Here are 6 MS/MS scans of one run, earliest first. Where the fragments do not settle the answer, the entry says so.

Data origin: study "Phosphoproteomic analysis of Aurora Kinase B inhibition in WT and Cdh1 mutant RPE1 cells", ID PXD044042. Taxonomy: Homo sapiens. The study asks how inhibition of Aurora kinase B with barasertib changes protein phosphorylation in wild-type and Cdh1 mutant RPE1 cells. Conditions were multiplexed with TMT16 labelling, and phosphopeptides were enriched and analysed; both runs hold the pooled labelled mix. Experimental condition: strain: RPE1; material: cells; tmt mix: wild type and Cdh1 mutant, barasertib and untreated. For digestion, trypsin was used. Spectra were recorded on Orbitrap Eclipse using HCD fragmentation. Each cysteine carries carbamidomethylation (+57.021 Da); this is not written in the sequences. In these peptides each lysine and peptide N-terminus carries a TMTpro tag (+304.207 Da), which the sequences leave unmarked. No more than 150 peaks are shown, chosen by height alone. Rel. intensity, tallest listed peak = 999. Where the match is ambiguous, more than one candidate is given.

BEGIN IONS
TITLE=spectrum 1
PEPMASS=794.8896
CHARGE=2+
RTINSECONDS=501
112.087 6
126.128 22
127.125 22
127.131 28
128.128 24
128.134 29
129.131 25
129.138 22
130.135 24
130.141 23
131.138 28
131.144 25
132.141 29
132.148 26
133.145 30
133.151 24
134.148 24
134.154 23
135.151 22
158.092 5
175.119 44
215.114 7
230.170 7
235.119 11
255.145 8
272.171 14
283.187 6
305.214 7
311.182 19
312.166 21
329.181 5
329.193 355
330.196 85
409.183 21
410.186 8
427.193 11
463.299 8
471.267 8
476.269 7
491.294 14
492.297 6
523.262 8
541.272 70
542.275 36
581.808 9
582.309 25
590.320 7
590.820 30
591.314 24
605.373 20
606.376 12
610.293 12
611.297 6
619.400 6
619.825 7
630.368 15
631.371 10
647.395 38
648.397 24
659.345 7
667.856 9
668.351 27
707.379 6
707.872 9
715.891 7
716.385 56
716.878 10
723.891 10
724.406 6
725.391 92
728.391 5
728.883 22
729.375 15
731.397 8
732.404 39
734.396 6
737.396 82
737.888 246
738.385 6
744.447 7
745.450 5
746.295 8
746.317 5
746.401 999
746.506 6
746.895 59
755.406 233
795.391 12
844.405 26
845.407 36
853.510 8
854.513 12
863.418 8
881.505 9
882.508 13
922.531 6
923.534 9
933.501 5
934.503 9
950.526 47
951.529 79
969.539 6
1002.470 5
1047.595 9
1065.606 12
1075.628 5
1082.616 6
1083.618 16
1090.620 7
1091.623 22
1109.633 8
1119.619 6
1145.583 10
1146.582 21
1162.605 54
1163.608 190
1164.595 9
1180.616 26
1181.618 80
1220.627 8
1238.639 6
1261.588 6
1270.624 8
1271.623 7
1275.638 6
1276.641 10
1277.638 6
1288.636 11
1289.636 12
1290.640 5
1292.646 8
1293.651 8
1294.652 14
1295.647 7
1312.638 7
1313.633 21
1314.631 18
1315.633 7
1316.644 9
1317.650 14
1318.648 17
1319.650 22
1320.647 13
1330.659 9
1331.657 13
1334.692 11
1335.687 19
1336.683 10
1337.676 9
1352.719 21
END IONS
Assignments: 175.119 -> y1; 272.171 -> y2; 329.193 -> y3; 541.272 -> y5; 491.294 -> b1; 647.395 -> b2; 744.447 -> b3; 881.505 -> b4; 158.092 -> y1-NH3; 255.145 -> y2-NH3; 311.182 -> y3-H2O; 312.166 -> y3-NH3; 427.193 -> y4-NH3; 523.262 -> y5-H2O; 610.293 -> y6-H3PO4; 844.405 -> y8-H3PO4; 630.368 -> b2-NH3; 950.526 -> b5-H3PO4; 1162.605 -> b7-H3PO4; 581.808 -> b7-H3PO4²⁺; 463.299 -> a1; 619.400 -> a2; 853.510 -> a4; 112.087 -> imm. R-NH3; 305.214 -> tag ion; 126.128 -> reporter; 127.125 -> reporter; 127.131 -> reporter; 128.128 -> reporter; 128.134 -> reporter; 129.131 -> reporter; 129.138 -> reporter; 130.135 -> reporter; 130.141 -> reporter; 131.138 -> reporter; 131.144 -> reporter; 132.141 -> reporter; 132.148 -> reporter; 133.145 -> reporter; 133.151 -> reporter; 134.148 -> reporter; 134.154 -> reporter; 135.151 -> reporter; 330.196 -> y3 13C; 492.297 -> b1 13C; 542.275 -> y5 13C; 611.297 -> y6-H3PO4 13C; 631.371 -> b2-NH3 13C; 648.397 -> b2 13C; 745.450 -> b3 13C
Likeliest peptide: WRPHS[+79.9663]PDGPR 99%
Monoisotopic mass: 1587.7632 Da; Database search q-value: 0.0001

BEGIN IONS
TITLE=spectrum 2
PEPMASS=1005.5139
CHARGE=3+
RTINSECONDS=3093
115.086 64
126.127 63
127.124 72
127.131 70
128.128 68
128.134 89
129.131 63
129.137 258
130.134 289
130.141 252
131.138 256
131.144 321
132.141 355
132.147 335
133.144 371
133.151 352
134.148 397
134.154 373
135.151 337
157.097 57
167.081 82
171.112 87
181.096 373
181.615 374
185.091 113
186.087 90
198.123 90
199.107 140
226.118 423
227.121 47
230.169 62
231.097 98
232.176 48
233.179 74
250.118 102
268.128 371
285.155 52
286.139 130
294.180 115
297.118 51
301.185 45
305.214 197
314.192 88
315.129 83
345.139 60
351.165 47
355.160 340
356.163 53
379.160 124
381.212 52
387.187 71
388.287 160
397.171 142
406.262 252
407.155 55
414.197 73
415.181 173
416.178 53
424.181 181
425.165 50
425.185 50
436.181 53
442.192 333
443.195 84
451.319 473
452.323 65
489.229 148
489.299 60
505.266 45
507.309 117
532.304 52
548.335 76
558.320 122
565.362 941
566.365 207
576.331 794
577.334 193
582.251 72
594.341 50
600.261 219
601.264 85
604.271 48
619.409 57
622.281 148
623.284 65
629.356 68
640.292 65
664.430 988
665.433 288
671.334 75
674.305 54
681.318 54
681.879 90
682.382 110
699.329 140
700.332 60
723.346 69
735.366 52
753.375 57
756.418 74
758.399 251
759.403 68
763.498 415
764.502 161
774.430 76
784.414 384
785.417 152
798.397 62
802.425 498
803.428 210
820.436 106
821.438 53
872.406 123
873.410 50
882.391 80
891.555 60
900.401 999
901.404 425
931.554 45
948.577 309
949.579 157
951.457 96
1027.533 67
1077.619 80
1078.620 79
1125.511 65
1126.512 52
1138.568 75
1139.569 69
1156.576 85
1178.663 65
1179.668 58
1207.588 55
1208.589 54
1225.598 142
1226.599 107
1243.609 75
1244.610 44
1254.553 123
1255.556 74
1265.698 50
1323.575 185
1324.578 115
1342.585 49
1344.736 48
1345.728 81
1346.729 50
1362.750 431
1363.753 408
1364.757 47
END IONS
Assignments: 451.319 -> y1; 565.362 -> y2; 664.430 -> y3; 763.498 -> y4; 891.555 -> y5; 948.577 -> y6; 1077.619 -> y7; 1178.663 -> y8; 1265.698 -> y9; 1362.750 -> y10; 681.879 -> y10²⁺; 406.262 -> b1; 507.309 -> b2; 674.305 -> b3; 900.401 -> b5; 1125.511 -> b7; 1254.553 -> b8; 548.335 -> y2-NH3; 931.554 -> y6-NH3; 1344.736 -> y10-H2O; 1345.728 -> y10-NH3; 489.299 -> b2-H2O; 576.331 -> b3-H3PO4; 802.425 -> b5-H3PO4; 882.391 -> b5-H2O; 1027.533 -> b7-H3PO4; 1156.576 -> b8-H3PO4; 1243.609 -> b9-H3PO4; 1323.575 -> b9-H2O; 872.406 -> a5; 157.097 -> internal SP-CO; 167.081 -> internal SP-H2O; 171.112 -> internal PT-CO; 181.096 -> internal PT-H2O; 185.091 -> internal SP; 186.087 -> internal GQ; 198.123 -> internal PQ-CO; 199.107 -> internal PT; 226.118 -> internal PQ; 231.097 -> internal TE; 268.128 -> internal SPT-H2O; 285.155 -> internal GQV; 286.139 -> internal SPT; 297.118 -> internal EGQ-H2O; 315.129 -> internal EGQ; 345.139 -> internal QES; 355.160 -> internal EPQ; 414.197 -> internal EGQV; 415.181 -> internal ESPT; 416.178 -> internal TEGQ; 442.192 -> internal PQES; 600.261 -> internal PSTEGQ; 640.292 -> internal PQESPT; 305.214 -> tag ion; 126.127 -> reporter; 127.124 -> reporter; 127.131 -> reporter; 128.128 -> reporter; 128.134 -> reporter; 129.131 -> reporter; 129.137 -> reporter; 130.134 -> reporter; 130.141 -> reporter; 131.138 -> reporter; 131.144 -> reporter; 132.141 -> reporter; 132.147 -> reporter; 133.144 -> reporter; 133.151 -> reporter; 134.148 -> reporter; 134.154 -> reporter; 135.151 -> reporter; 227.121 -> internal PQ 13C; 356.163 -> internal EPQ 13C; 443.195 -> internal PQES 13C; 452.323 -> y1 13C; 566.365 -> y2 13C; 577.334 -> b3-H3PO4 13C; 601.264 -> internal PSTEGQ 13C; 665.433 -> y3 13C; 682.382 -> y10²⁺ 13C; 764.502 -> y4 13C; 803.428 -> b5-H3PO4 13C; 873.410 -> a5 13C; 901.404 -> b5 13C; 949.579 -> y6 13C; 1078.620 -> y7 13C; 1126.512 -> b7 13C; 1179.668 -> y8 13C; 1244.610 -> b9-H3PO4 13C; 1255.556 -> b8 13C; 1324.578 -> b9-H2O 13C; 1346.729 -> y10-NH3 13C; 1363.753 -> y10 13C; 1364.757 -> y10 13C2
Likeliest peptide: TTS[+79.9663]PEPQESPTLPSTEGQVVNK 98%
Monoisotopic mass: 3013.5142 Da; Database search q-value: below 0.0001

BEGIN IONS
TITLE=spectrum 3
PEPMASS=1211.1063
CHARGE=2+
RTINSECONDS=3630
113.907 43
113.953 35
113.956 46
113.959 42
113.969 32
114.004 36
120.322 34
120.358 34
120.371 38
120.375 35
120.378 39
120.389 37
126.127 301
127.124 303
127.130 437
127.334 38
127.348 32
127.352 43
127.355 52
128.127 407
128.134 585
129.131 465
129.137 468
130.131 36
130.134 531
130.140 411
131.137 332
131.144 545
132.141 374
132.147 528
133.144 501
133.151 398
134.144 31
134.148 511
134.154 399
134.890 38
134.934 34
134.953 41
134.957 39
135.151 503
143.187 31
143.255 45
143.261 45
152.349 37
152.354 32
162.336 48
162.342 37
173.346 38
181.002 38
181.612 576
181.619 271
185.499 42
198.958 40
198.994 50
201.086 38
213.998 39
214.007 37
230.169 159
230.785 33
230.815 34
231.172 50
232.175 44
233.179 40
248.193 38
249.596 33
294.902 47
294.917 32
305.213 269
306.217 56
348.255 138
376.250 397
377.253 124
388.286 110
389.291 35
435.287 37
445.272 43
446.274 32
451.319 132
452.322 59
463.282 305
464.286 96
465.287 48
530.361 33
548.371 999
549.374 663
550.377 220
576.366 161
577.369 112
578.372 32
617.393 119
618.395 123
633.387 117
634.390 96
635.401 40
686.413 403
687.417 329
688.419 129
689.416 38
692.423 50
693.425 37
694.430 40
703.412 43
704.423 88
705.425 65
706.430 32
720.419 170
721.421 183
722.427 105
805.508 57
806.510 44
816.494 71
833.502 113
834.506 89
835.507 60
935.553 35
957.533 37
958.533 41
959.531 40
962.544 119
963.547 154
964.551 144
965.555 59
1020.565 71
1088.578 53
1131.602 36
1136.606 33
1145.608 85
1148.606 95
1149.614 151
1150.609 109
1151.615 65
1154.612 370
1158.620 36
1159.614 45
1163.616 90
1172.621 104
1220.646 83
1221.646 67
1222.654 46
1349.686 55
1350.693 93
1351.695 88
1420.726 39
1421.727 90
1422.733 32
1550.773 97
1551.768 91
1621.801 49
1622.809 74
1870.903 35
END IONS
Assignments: 451.319 -> y1; 548.371 -> y2; 635.401 -> y3; 376.250 -> b1; 463.282 -> b2; 576.366 -> b3; 633.387 -> b4; 720.419 -> b5; 833.502 -> b6; 962.544 -> b7; 1148.606 -> b9; 530.361 -> y2-H2O; 617.393 -> y3-H2O; 704.423 -> y4-H3PO4; 445.272 -> b2-H2O; 348.255 -> a1; 435.287 -> a2; 692.423 -> a5; 805.508 -> a6; 305.213 -> tag ion; 126.127 -> reporter; 127.124 -> reporter; 127.130 -> reporter; 128.127 -> reporter; 128.134 -> reporter; 129.131 -> reporter; 129.137 -> reporter; 130.131 -> reporter; 130.134 -> reporter; 130.140 -> reporter; 131.137 -> reporter; 131.144 -> reporter; 132.141 -> reporter; 132.147 -> reporter; 133.144 -> reporter; 133.151 -> reporter; 134.144 -> reporter; 134.148 -> reporter; 134.154 -> reporter; 135.151 -> reporter; 306.217 -> tag ion 13C; 377.253 -> b1 13C; 452.322 -> y1 13C; 464.286 -> b2 13C; 465.287 -> b2 13C2; 549.374 -> y2 13C; 550.377 -> y2 13C2; 577.369 -> b3 13C; 578.372 -> b3 13C2; 634.390 -> b4 13C; 693.425 -> a5 13C; 705.425 -> y4-H3PO4 13C; 706.430 -> y4-H3PO4 13C2; 806.510 -> a6 13C; 834.506 -> b6 13C; 835.507 -> b6 13C2
Likeliest peptide: ASLGSLEGEAEAEAS[+79.9663]SPK 70%; alternatively ASLGSLEGEAEAEASS[+79.9663]PK 30%

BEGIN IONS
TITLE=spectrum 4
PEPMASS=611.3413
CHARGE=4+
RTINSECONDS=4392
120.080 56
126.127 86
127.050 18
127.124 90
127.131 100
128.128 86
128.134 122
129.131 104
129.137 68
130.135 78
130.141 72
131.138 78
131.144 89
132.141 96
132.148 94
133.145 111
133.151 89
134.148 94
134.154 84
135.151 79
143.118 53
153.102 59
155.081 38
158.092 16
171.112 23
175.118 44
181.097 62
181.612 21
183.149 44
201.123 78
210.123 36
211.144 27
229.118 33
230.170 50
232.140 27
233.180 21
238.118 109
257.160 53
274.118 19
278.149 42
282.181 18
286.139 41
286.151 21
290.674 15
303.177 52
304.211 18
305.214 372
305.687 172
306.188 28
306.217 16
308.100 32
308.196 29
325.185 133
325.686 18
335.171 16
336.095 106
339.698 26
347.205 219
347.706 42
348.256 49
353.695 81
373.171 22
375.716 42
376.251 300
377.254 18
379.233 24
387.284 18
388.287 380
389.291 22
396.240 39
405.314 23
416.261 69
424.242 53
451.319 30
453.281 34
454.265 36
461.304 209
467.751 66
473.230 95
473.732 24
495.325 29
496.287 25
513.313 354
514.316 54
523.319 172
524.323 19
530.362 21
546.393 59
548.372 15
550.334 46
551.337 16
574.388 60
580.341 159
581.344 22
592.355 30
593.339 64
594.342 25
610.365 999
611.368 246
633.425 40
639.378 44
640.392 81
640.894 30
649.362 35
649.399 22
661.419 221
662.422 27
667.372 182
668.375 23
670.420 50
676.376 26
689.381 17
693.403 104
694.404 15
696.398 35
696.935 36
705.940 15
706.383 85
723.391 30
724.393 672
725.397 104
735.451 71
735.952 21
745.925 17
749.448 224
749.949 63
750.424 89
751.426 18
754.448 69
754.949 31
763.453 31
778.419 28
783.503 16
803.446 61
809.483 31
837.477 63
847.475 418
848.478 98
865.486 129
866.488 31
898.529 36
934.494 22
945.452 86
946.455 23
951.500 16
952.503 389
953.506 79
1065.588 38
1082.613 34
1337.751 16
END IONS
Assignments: 175.118 -> y1; 232.140 -> y2; 303.177 -> y3; 416.261 -> y4; 513.313 -> y5; 257.160 -> y5²⁺; 305.687 -> y6²⁺; 945.452 -> y9; 473.230 -> y9²⁺; 689.381 -> y10²⁺; 745.925 -> y11²⁺; 376.251 -> b1; 523.319 -> b2; 580.341 -> b3; 667.372 -> b4; 724.393 -> b5; 837.477 -> b6; 952.503 -> b7; 1065.588 -> b8; 749.448 -> b9²⁺; 158.092 -> y1-NH3; 286.151 -> y3-NH3; 496.287 -> y5-NH3; 593.339 -> y6-NH3; 693.403 -> y7-H3PO4; 347.205 -> y7-H3PO4²⁺; 750.424 -> y8-H3PO4; 375.716 -> y8-H3PO4²⁺; 847.475 -> y9-H3PO4; 424.242 -> y9-H3PO4²⁺; 640.392 -> y10-H3PO4²⁺; 696.935 -> y11-H3PO4²⁺; 754.448 -> y12-H3PO4²⁺; 649.362 -> b4-H2O; 706.383 -> b5-H2O; 934.494 -> b7-H2O; 348.256 -> a1; 495.325 -> a2; 639.378 -> a4; 696.398 -> a5; 809.483 -> a6; 143.118 -> internal GI-CO; 155.081 -> internal PG; 171.112 -> internal GI; 183.149 -> internal PI-CO; 201.123 -> internal ID-CO; 211.144 -> internal PI; 229.118 -> internal ID; 282.181 -> internal PIA; 286.139 -> internal GID; 308.196 -> internal PPI; 336.095 -> internal PGT[+79.9663]; 373.171 -> internal SGID; 379.233 -> internal PPIA; 530.362 -> internal KP; 546.393 -> internal IK; 661.419 -> internal DIK; 120.080 -> imm. F; 305.214 -> tag ion; 126.127 -> reporter; 127.124 -> reporter; 127.131 -> reporter; 128.128 -> reporter; 128.134 -> reporter; 129.131 -> reporter; 129.137 -> reporter; 130.135 -> reporter; 130.141 -> reporter; 131.138 -> reporter; 131.144 -> reporter; 132.141 -> reporter; 132.148 -> reporter; 133.145 -> reporter; 133.151 -> reporter; 134.148 -> reporter; 134.154 -> reporter; 135.151 -> reporter; 306.188 -> y6²⁺ 13C; 306.217 -> tag ion 13C; 347.706 -> y7-H3PO4²⁺ 13C; 377.254 -> b1 13C; 473.732 -> y9²⁺ 13C; 514.316 -> y5 13C; 524.323 -> b2 13C; 581.344 -> b3 13C; 594.342 -> y6-NH3 13C; 640.894 -> y10-H3PO4²⁺ 13C; 662.422 -> internal DIK 13C; 668.375 -> b4 13C; 694.404 -> y7-H3PO4 13C; 725.397 -> b5 13C; 749.949 -> b9²⁺ 13C; 751.426 -> y8-H3PO4 13C; 754.949 -> y12-H3PO4²⁺ 13C; 848.478 -> y9-H3PO4 13C; 946.455 -> y9 13C; 953.506 -> b7 13C
Likeliest peptide: AFGSGIDIKPGT[+79.9663]PPIAGR 99%
Monoisotopic mass: 2441.3329 Da; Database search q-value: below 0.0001

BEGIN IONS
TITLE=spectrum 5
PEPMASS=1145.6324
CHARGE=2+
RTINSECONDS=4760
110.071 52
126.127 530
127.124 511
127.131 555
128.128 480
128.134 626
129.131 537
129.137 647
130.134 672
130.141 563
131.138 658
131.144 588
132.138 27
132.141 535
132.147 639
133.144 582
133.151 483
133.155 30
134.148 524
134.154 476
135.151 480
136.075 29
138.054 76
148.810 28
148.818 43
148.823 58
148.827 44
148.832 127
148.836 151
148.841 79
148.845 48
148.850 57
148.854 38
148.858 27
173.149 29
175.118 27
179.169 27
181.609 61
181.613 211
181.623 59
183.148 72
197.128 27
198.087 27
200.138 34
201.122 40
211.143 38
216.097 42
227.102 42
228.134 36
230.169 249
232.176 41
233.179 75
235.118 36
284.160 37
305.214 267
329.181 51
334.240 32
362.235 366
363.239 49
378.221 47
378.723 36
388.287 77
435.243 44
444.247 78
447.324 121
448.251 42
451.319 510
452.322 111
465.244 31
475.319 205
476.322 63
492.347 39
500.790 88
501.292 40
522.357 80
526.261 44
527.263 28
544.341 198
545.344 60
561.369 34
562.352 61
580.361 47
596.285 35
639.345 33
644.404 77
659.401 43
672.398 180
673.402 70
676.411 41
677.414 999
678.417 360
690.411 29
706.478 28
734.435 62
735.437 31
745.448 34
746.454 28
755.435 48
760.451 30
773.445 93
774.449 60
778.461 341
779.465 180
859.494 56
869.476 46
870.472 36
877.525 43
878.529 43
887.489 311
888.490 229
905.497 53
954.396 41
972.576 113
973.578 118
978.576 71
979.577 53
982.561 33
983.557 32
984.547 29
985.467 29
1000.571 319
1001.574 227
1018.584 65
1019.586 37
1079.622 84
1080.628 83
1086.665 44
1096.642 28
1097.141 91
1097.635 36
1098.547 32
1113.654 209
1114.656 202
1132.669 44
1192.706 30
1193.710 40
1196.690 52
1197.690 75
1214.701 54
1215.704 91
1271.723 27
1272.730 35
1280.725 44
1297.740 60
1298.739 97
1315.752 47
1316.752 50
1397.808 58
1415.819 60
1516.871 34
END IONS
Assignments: 451.319 -> y1; 580.361 -> y2; 677.414 -> y3; 778.461 -> y4; 877.525 -> y5; 978.576 -> y6; 1079.622 -> y7; 1192.706 -> y8; 362.235 -> b1; 475.319 -> b2; 562.352 -> b3; 690.411 -> b4; 985.467 -> b6; 1098.547 -> b7; 659.401 -> y3-H2O; 760.451 -> y4-H2O; 544.341 -> b3-H2O; 672.398 -> b4-H2O; 773.445 -> b5-H3PO4; 887.489 -> b6-H3PO4; 1000.571 -> b7-H3PO4; 1113.654 -> b8-H3PO4; 1214.701 -> b9-H3PO4; 1315.752 -> b10-H3PO4; 334.240 -> a1; 447.324 -> a2; 1096.642 -> precursor-H3PO4²⁺; 198.087 -> internal SQ-H2O; 200.138 -> internal NL-CO; 201.122 -> internal IS; 216.097 -> internal SQ; 227.102 -> internal PE; 228.134 -> internal NL; 329.181 -> internal ISQ; 305.214 -> tag ion; 126.127 -> reporter; 127.124 -> reporter; 127.131 -> reporter; 128.128 -> reporter; 128.134 -> reporter; 129.131 -> reporter; 129.137 -> reporter; 130.134 -> reporter; 130.141 -> reporter; 131.138 -> reporter; 131.144 -> reporter; 132.138 -> reporter; 132.141 -> reporter; 132.147 -> reporter; 133.144 -> reporter; 133.151 -> reporter; 133.155 -> reporter; 134.148 -> reporter; 134.154 -> reporter; 135.151 -> reporter; 363.239 -> b1 13C; 452.322 -> y1 13C; 476.322 -> b2 13C; 545.344 -> b3-H2O 13C; 673.402 -> b4-H2O 13C; 678.417 -> y3 13C; 774.449 -> b5-H3PO4 13C; 779.465 -> y4 13C; 878.529 -> y5 13C; 888.490 -> b6-H3PO4 13C; 979.577 -> y6 13C; 1001.574 -> b7-H3PO4 13C; 1080.628 -> y7 13C; 1114.656 -> b8-H3PO4 13C; 1193.710 -> y8 13C; 1316.752 -> b10-H3PO4 13C
Likeliest peptide: GISQT[+79.9663]NLITTVTPEK 80%; alternatively GIS[+79.9663]QTNLITTVTPEK 15%

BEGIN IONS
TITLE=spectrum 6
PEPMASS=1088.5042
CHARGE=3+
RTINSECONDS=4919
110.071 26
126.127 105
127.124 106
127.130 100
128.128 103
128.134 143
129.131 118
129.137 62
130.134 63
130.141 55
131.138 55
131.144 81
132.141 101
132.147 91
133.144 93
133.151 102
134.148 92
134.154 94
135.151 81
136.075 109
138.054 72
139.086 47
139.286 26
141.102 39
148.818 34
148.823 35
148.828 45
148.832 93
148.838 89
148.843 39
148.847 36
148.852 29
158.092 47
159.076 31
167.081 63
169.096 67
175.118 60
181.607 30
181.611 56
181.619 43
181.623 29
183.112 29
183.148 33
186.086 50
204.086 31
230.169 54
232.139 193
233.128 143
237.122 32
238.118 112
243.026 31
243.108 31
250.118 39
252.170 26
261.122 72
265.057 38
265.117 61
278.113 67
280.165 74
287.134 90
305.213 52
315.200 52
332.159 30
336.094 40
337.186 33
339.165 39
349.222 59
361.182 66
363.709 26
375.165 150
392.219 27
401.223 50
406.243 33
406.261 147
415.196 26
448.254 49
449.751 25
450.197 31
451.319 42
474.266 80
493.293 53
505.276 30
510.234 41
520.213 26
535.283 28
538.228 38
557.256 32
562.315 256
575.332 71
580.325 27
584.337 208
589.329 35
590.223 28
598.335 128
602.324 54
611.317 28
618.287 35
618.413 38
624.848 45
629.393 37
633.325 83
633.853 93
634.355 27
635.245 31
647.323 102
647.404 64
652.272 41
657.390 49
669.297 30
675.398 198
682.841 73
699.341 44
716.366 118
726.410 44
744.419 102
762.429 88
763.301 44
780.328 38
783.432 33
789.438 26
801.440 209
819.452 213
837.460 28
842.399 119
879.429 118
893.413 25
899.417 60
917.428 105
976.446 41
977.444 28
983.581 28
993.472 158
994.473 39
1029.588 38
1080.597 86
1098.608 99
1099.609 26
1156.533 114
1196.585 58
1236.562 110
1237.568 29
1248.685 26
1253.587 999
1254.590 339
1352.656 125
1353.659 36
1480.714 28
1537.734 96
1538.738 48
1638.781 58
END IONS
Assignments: 175.118 -> y1; 232.139 -> y2; 361.182 -> y3; 474.266 -> y4; 602.324 -> y5; 716.366 -> y6; 879.429 -> y7; 993.472 -> y8; 1156.533 -> y9; 1253.587 -> y10; 1352.656 -> y11; 1480.714 -> y12; 1537.734 -> y13; 1638.781 -> y14; 406.261 -> b1; 493.293 -> b2; 917.428 -> b6; 158.092 -> y1-NH3; 699.341 -> y6-NH3; 976.446 -> y8-NH3; 1236.562 -> y10-NH3; 618.287 -> y10-H2O²⁺; 562.315 -> b3-H3PO4; 675.398 -> b4-H3PO4; 762.429 -> b5-H3PO4; 842.399 -> b5-H2O; 819.452 -> b6-H3PO4; 899.417 -> b6-H2O; 1029.588 -> b8-H3PO4; 1196.585 -> b9-H3PO4; 141.102 -> internal PA-CO; 159.076 -> internal TG; 169.096 -> internal PA; 186.086 -> internal GQ; 233.128 -> internal PY-CO; 237.122 -> internal YT-CO; 243.108 -> internal NQ; 250.118 -> internal YN-CO; 261.122 -> internal PY; 265.057 -> internal S[+79.9663]P; 265.117 -> internal YT; 278.113 -> internal YN; 287.134 -> internal TGQ; 332.159 -> internal PAY; 336.094 -> internal S[+79.9663]PA; 375.165 -> internal PYN; 450.197 -> internal YTGQ; 520.213 -> internal NYNQ; 538.228 -> internal PYNY; 652.272 -> internal PYNYN; 780.328 -> internal PYNYNQ; 136.075 -> imm. Y; 305.213 -> tag ion; 126.127 -> reporter; 127.124 -> reporter; 127.130 -> reporter; 128.128 -> reporter; 128.134 -> reporter; 129.131 -> reporter; 129.137 -> reporter; 130.134 -> reporter; 130.141 -> reporter; 131.138 -> reporter; 131.144 -> reporter; 132.141 -> reporter; 132.147 -> reporter; 133.144 -> reporter; 133.151 -> reporter; 134.148 -> reporter; 134.154 -> reporter; 135.151 -> reporter; 977.444 -> y8-NH3 13C; 994.473 -> y8 13C; 1237.568 -> y10-NH3 13C; 1254.590 -> y10 13C; 1353.659 -> y11 13C; 1538.738 -> y13 13C
Likeliest peptide: TSS[+79.9663]ISGPLS[+79.9663]PAYTGQVPYNYNQLEGR 95%
Monoisotopic mass: 3262.4909 Da